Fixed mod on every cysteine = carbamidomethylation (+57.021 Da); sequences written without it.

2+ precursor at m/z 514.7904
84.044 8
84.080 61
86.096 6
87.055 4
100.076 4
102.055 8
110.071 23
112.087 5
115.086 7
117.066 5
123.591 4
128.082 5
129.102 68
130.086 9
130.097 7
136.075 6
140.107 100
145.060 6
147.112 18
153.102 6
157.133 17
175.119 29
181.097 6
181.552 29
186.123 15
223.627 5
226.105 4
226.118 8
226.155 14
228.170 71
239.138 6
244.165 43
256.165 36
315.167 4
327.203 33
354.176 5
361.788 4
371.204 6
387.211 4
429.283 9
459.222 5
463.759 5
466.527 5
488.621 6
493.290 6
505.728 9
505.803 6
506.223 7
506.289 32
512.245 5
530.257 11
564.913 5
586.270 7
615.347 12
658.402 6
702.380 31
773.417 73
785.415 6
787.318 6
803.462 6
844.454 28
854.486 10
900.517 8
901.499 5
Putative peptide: K[+56.0262]AASGEGKPK [0.90]
Monoisotopic mass: 1027.5662 Da
Mass error: +0.0 ppm
Share of listed intensity explained: 55%
Residues whose order the peaks leave open: G5-E6, G7-K8
Peaks accounted for: 84.044 = imm. E-H2O | 84.080 = imm. K-NH3 | 102.055 = imm. E | 129.102 = y1-H2O | 130.086 = y1-NH3 | 147.112 = y1 | 157.133 = a1 | 226.155 = y2-H2O | 228.170 = a2 | 239.138 = b2-NH3 | 244.165 = y2 | 256.165 = b2 | 315.167 = int EGK | 327.203 = b3 | 387.211 = y8²⁺ | 429.283 = y4 | 615.347 = y6 | 702.380 = y7 | 773.417 = y8 | 785.415 = b8 | 844.454 = y9

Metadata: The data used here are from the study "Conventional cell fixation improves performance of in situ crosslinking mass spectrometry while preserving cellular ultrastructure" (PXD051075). Species listed for the study: Escherichia coli and Homo sapiens. Sample details: strain: A549; material: cells; treatment: 4% formaldehyde fixation; dose: 1 mM labeling reagent; time: 30 min labeling; medium: Ham's F-12K with 10% FBS. Protease: trypsin. Tandem mass spectra were obtained on Orbitrap Eclipse by means of HCD fragmentation.